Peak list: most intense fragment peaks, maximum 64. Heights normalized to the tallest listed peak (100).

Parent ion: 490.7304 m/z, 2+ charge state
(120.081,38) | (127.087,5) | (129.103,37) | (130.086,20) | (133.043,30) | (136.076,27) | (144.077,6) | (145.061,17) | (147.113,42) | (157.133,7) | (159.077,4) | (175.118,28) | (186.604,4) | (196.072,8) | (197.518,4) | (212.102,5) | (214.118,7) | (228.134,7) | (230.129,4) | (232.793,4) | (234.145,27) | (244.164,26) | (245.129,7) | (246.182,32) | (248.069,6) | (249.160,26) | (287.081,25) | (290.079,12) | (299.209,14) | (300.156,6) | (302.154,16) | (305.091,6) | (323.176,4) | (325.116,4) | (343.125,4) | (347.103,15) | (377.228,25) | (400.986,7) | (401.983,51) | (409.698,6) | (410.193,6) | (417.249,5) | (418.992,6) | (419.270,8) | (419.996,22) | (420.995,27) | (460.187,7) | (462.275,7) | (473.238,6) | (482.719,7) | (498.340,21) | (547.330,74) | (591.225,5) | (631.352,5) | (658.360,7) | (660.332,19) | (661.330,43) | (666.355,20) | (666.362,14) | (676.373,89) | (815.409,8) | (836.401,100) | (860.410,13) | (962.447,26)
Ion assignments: y1 = 147.113, y2 = 246.182, y3 = 377.228, y5 = 547.330, y6 = 676.373, y7 = 836.401, b2 = 145.061, b3 = 305.091, y1-H2O = 129.103, y1-NH3 = 130.086, y6-H2O = 658.360, y7-H2O 2+ = 409.698, y7-NH3 2+ = 410.193, b3-H2O = 287.081, int. EGL = 300.156, int. GLM = 302.154, int. C(cam)EG = 347.103, int. C(cam)EGL = 460.187, Imm-C(cam) = 133.043
Call: GSC(cam)EGLMVK
Est. probability: 99%
Other contenders: n/a
Mods: carbamidomethylation on C3; Elemental formula: C39H69N11O14S2; Calculated monoisotopic mass: 979.4467 Da; Error: -0.4 ppm; Bonds covered: 6 of 8; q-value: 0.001; Protein match: DNA ligase (LOC113494405, A0A7E5VJR0); Organism: Trichoplusia ni; Precursor neutral mass: 979.446 Da

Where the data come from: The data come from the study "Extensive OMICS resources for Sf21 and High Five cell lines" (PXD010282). Species in the dataset: Spodoptera frugiperda and Trichoplusia ni. The sample: strain: High Five; material: cells; extract: tryptic peptides, high pH reversed-phase prefractionated; method: MaxQuant Andromeda peak list, HCD FTMS. Proteolysis: trypsin. The software merged each recognised isotope cluster into one peak at charge 1.